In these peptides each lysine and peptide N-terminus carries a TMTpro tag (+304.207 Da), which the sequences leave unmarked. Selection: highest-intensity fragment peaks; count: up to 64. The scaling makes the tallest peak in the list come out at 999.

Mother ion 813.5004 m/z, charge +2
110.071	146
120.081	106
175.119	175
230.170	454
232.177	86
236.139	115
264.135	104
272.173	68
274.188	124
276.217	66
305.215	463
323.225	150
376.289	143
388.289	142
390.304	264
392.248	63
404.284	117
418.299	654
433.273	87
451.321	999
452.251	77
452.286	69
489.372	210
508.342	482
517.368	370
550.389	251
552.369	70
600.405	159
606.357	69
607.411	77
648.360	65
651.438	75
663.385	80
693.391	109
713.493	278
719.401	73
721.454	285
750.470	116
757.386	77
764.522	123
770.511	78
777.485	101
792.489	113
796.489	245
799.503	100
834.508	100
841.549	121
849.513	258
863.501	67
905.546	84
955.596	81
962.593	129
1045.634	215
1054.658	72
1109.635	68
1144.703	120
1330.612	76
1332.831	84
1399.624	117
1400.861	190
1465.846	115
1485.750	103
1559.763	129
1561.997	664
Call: LVM[Oxidation]LGAGGVGK
Assignment confidence: confident
Modifications: oxidation on M3
Bond coverage: 9 of 10
Source protein: GTP-binding protein Rit1 (Rit1, P70426)
Residues: 24-34
Neutral mass: 1624.986 Da
Residues the ladder does not order: none
Interpreted peaks: intact tag (305.215) | a1 (390.304) | b1 (418.299) | y1 (451.321) | a2 (489.372) | y2 (508.342) | b2 (517.368) | b3-CH4SO (600.405) | y3 (607.411) | b4-CH4SO (713.493) | y5 (721.454) | b5-CH4SO (770.511) | b4 (777.485) | y6 (792.489) | b5 (834.508) | b6-CH4SO (841.549) | y7 (849.513) | b6 (905.546) | b8-CH4SO (955.596) | y8 (962.593) | y9-CH4SO (1045.634) | b9-CH4SO (1054.658) | y9 (1109.635) | y10-CH4SO (1144.703)

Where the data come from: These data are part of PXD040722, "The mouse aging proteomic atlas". The sample comes from Mus musculus. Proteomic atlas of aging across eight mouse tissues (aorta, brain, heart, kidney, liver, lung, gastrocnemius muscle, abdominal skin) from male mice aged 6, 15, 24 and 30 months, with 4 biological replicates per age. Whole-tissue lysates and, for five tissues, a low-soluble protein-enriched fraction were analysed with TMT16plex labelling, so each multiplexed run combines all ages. Recorded for this sample: strain: C57BL/6J; genotype: wild type; mixed in run: ages 6, 15, 24 and 30 months. Protease: trypsin. The experiment used Orbitrap Fusion Lumos as its mass spectrometer.